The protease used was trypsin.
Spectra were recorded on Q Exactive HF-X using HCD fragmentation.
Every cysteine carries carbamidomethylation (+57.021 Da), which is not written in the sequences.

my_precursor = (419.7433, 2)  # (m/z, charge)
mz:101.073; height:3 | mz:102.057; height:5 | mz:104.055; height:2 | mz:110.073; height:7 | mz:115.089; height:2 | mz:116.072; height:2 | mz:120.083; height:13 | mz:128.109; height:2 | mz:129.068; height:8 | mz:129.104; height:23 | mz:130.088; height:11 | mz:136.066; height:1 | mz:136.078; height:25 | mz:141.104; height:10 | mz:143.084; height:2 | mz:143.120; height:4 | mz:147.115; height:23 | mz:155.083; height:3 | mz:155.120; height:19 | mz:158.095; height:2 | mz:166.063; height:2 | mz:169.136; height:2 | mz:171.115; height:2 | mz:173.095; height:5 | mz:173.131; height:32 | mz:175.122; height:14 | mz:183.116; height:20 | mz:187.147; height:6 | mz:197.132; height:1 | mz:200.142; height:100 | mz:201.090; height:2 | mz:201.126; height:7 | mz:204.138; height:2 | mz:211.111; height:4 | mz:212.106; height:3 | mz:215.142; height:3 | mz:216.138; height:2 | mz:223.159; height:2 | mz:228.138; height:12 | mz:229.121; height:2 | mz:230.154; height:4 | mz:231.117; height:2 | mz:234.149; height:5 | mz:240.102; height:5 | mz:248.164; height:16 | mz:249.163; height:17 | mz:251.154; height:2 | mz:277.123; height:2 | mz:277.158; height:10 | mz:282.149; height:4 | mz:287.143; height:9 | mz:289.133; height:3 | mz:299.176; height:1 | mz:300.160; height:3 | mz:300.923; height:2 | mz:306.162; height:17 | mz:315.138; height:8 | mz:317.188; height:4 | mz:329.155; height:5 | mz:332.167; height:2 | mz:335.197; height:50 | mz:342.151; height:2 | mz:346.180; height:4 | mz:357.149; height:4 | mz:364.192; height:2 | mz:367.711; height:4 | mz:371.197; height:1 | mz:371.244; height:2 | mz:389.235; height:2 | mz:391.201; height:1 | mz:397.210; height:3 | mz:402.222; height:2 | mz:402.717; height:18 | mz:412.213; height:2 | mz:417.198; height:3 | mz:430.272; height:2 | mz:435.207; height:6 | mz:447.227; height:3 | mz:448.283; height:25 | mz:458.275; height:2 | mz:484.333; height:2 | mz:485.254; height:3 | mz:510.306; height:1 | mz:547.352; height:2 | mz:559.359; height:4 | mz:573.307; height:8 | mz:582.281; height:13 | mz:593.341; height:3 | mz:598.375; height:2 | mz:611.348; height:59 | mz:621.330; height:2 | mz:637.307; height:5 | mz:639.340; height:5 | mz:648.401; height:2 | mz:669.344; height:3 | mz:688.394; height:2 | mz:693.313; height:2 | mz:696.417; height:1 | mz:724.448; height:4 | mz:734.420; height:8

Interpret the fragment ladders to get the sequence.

The precursor has m/z 419.7433 and charge 2+, which gives a neutral mass of 837.472 Da.

y series, read from the C-terminus, starting from water plus a proton (19.018):
y1 147.115: +128.097 = K
y2 248.164: +101.049 = T
y3 335.197: +87.033 = S
y4 448.283: +113.086 = L/I
y5 611.348: +163.065 = Y
From the final y ion to the full peptide (MH+): 227.13 = a gap that may be A + R, or L/I + N, or Q + V (this step gives no order)

The b series is read from the N-terminus and starts from a proton (1.007):
b2 228.138: +227.131 = a gap that may be A + R, or L/I + N, or Q + V (this step gives no order)
b3 391.201: +163.063 = Y

Together the steps give [227.131]YLSTK, with each open stretch written as its mass. I and L are not distinguished.

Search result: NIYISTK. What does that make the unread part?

Gap 227.131 -> NI (227.127)
The peptide's calculated mass is 837.460 Da.

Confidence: almost certain, 99%
Interpreted peaks:
mz,ion
129.104,y1-H2O
130.088,y1-NH3
136.078,imm Y
147.115,y1
173.131,int(IS-CO)
183.116,int(IS-H2O)
200.142,a2
201.126,int(IS)
211.111,b2-NH3
228.138,b2
230.154,y2-H2O
248.164,y2
249.163,int(IY-CO)
277.158,int(IY)
317.188,y3-H2O
335.197,y3
346.180,int(YIS-H2O)
364.192,int(YIS)
391.201,b3
430.272,y4-H2O
448.283,y4
573.307,b5-H2O
593.341,y5-H2O
611.348,y5